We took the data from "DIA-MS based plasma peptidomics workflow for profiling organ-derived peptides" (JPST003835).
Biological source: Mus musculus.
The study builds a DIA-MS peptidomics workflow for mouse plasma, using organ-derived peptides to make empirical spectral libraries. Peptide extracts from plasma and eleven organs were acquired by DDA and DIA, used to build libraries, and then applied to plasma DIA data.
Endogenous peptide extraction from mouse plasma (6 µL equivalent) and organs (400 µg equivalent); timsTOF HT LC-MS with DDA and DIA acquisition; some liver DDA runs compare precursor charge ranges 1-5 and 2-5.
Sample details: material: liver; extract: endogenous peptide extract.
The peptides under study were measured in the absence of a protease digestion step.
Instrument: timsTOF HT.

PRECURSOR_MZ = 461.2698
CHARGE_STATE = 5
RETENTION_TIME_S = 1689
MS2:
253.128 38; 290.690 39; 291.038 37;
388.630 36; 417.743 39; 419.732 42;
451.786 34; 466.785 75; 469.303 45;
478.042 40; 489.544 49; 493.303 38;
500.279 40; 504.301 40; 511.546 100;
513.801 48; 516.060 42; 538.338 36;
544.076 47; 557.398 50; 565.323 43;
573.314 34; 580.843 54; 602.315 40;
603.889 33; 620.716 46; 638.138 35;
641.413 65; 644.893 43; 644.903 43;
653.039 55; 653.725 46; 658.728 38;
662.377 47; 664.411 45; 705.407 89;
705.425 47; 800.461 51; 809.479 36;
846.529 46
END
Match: [Acetyl]-SLSNKLTLDKLDVKGKRVVM[Oxidation]
Chance of being right: 0.90
Elemental formula: C100H180N28O31S; Theoretical neutral mass: 2301.3090 Da; Error: +1.6 ppm; Intensity explained: 22%; Bonds covered: 5 of 19; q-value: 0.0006; Source protein: Phosphoglycerate kinase 1 (Pgk1, P09411); Location: 2-21; Protein's organism: Mus musculus
Ion assignments: y6 = 705.407; y8(2+) = 466.785; y10(2+) = 580.843; y11(2+) = 644.893; y14(2+) = 809.479; y6-64 = 641.413; y14-18(2+) = 800.461